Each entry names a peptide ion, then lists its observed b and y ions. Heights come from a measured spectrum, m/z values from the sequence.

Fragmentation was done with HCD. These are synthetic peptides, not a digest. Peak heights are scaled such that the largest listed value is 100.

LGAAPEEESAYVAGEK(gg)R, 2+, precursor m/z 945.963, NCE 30
	171.113 24 (b2)
	175.119 9 (y1)
	242.150 82 (b3)
	313.187 22 (b4)
	410.240 4 (b5)
	417.257 22 (y2)
	539.282 4 (b6)
	546.299 4 (y3)
	603.321 49 (y4)
	668.325 5 (b7)
	674.358 75 (y5)
	676.826 3 (y11 2+)
	741.347 2 (y12 2+)
	773.426 52 (y6)
	789.873 100 (y13 2+)
	797.368 5 (b8)
	825.392 21 (y14 2+)
	884.400 2 (b9)
	889.421 4 (y16 2+)
	936.490 54 (y7)
	955.437 3 (b10)
	1007.527 31 (y8)
	1094.559 57 (y9)
	1118.500 3 (b11)
	1217.568 2 (b12)
	1223.601 30 (y10)
	1352.644 27 (y11)
	1481.687 12 (y12)
	1578.739 65 (y13)
	1649.777 2 (y14)

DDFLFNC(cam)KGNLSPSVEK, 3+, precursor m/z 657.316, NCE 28
	147.113 8 (y1)
	231.061 19 (b2)
	276.155 7 (y2)
	280.158 2 (y5 2+)
	375.224 2 (y3)
	378.130 42 (b3)
	491.214 10 (b4)
	559.309 26 (y5)
	609.811 9 (y11 2+)
	646.341 20 (y6)
	662.803 2 (b11 2+)
	666.832 37 (y12 2+)
	740.367 100 (y13 2+)
	759.425 3 (y7)
	796.909 49 (y14 2+)
	847.896 8 (b15 2+)
	870.443 18 (y15 2+)
	873.468 5 (y8)
	930.489 17 (y9)
	1058.584 3 (y10)

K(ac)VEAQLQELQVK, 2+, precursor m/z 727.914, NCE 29
	147.113 31 (y1)
	270.181 66 (b2)
	374.240 12 (y3)
	399.224 13 (b3)
	487.324 10 (y4)
	616.366 11 (y5)
	744.425 17 (y6)
	857.509 40 (y7)
	985.568 14 (y8)
	1056.605 57 (y9)
	1081.589 13 (b9)
	1185.647 100 (y10)

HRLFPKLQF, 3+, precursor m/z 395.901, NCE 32
	147.587 13 (b2 2+)
	166.086 59 (y1)
	204.129 12 (b3 2+)
	277.664 43 (b4 2+)
	294.167 27 (b2)
	316.692 2 (y5 2+)
	326.190 38 (b5 2+)
	390.237 57 (b6 2+)
	407.251 16 (b3)
	446.779 27 (b7 2+)
	510.809 2 (b8 2+)
	535.324 4 (y4)
	554.320 100 (b4)
	632.377 14 (y5)
	651.373 9 (b5)
	779.468 21 (b6)
	892.552 5 (b7)

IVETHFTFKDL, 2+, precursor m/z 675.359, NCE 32
	132.102 32 (y1)
	213.160 100 (b2)
	247.129 36 (y2)
	342.202 28 (b3)
	375.224 44 (y3)
	522.292 22 (y4)
	569.282 26 (y9 2+)
	580.309 24 (b5)
	609.811 80 (b10 2+)
	618.817 79 (y10 2+)
	623.340 33 (y5)
	727.377 28 (b6)
	770.408 42 (y6)
	828.425 32 (b7)
	907.467 51 (y7)
	975.493 42 (b8)
	1008.515 33 (y8)
	1137.557 79 (y9)
	1236.626 26 (y10)

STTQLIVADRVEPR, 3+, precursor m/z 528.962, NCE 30
	175.119 4 (y1)
	189.087 22 (b2)
	272.172 56 (y2)
	328.696 11 (y5 2+)
	386.209 2 (y6 2+)
	418.193 3 (b4)
	421.728 11 (y7 2+)
	471.262 32 (y8 2+)
	527.804 75 (y9 2+)
	531.277 3 (b5)
	584.346 100 (y10 2+)
	648.375 56 (y11 2+)
	656.384 4 (y5)
	698.899 93 (y12 2+)
	749.423 3 (y13 2+)

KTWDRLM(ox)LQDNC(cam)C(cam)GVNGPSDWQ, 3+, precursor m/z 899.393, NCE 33
	147.076 100 (y1)
	230.150 3 (b2)
	333.156 31 (y2)
	448.183 4 (y3)
	474.242 3 (b7 2+)
	530.784 2 (b8 2+)
	531.256 8 (b4)
	594.813 2 (b9 2+)
	632.267 12 (y5)
	652.327 5 (b10 2+)
	687.357 6 (b5)
	689.289 11 (y6)
	709.348 7 (b11 2+)
	789.364 7 (b12 2+)
	800.441 4 (b6)
	803.332 5 (y7)
	869.379 4 (b13 2+)
	897.890 8 (b14 2+)
	1004.445 7 (b16 2+)
	1032.956 3 (b17 2+)
	1182.512 4 (b20 2+)
	1188.619 4 (b9)

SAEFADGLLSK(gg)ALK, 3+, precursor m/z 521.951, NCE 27
	147.113 19 (y1)
	159.076 72 (b2)
	260.197 11 (y2)
	288.119 23 (b3)
	330.706 8 (y5 2+)
	331.234 13 (y3)
	387.248 22 (y6 2+)
	435.187 5 (b4)
	443.790 3 (y7 2+)
	472.300 8 (y8 2+)
	506.225 3 (b5)
	529.814 14 (y9 2+)
	565.332 27 (y10 2+)
	573.372 17 (y4)
	621.251 2 (b6)
	638.867 45 (y11 2+)
	660.404 100 (y5)
	678.273 17 (b7)
	703.388 46 (y12 2+)
	738.906 9 (y13 2+)
	773.488 73 (y6)
	791.357 14 (b8)
	886.572 7 (y7)
	904.441 2 (b9)
	943.594 17 (y8)
	1058.620 19 (y9)
	1129.658 13 (y10)

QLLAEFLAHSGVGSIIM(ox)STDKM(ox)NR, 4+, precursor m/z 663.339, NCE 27
	175.119 5 (y1)
	242.150 16 (b2)
	282.650 7 (y4 2+)
	355.234 5 (b3)
	588.950 10 (y16 3+)
	612.629 10 (y17 3+)
	650.324 19 (y18 3+)
	662.356 9 (b13 2+)
	664.321 100 (y11 2+)
	692.832 10 (y12 2+)
	699.347 38 (y19 3+)
	742.366 33 (y13 2+)
	766.040 45 (y21 3+)
	770.877 12 (y14 2+)
	803.735 41 (y22 3+)
	814.393 17 (y15 2+)
	841.430 7 (y23 3+)
	882.922 5 (y16 2+)
	918.441 9 (y17 2+)
	1014.434 7 (y8)

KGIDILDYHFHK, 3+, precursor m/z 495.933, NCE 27
	147.113 19 (y1)
	186.124 2 (b2)
	284.172 11 (y2)
	284.653 10 (y4 2+)
	299.208 3 (b3)
	366.185 85 (y5 2+)
	414.235 17 (b4)
	423.698 6 (y6 2+)
	431.240 18 (y3)
	480.240 7 (y7 2+)
	527.319 32 (b5)
	536.782 15 (y8 2+)
	568.299 18 (y4)
	594.296 19 (y9 2+)
	601.814 4 (b10 2+)
	640.403 7 (b6)
	650.838 11 (y10 2+)
	670.343 37 (b11 2+)
	679.349 100 (y11 2+)
	731.362 16 (y5)
	755.430 57 (b7)
	846.389 34 (y6)
	918.493 12 (b8)
	959.473 15 (y7)
	1055.552 1 (b9)
	1072.557 4 (y8)
	1187.584 8 (y9)
	1202.620 8 (b10)

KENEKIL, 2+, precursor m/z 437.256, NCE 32
	132.102 45 (y1)
	245.186 20 (y2)
	258.145 12 (b2)
	315.166 4 (b5 2+)
	371.708 30 (b6 2+)
	373.281 9 (y3)
	501.230 29 (b4)
	616.366 7 (y5)
	629.325 100 (b5)
	742.409 17 (b6)
	745.409 9 (y6)

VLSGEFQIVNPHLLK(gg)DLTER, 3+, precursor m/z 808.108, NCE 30
	175.119 12 (y1)
	213.160 35 (b2)
	300.192 9 (b3)
	518.293 13 (y4)
	619.846 10 (y9 2+)
	633.320 11 (y5)
	668.373 31 (y10 2+)
	725.394 20 (y11 2+)
	761.383 12 (b7)
	774.928 32 (y12 2+)
	831.470 39 (y13 2+)
	875.458 11 (y6)
	895.500 22 (y14 2+)
	969.034 54 (y15 2+)
	988.542 15 (y7)
	1062.066 24 (y17 2+)
	1101.626 11 (y8)
	1105.582 100 (y18 2+)
	1162.124 11 (y19 2+)
	1335.738 16 (y10)
	1449.781 14 (y11)
	1548.849 11 (y12)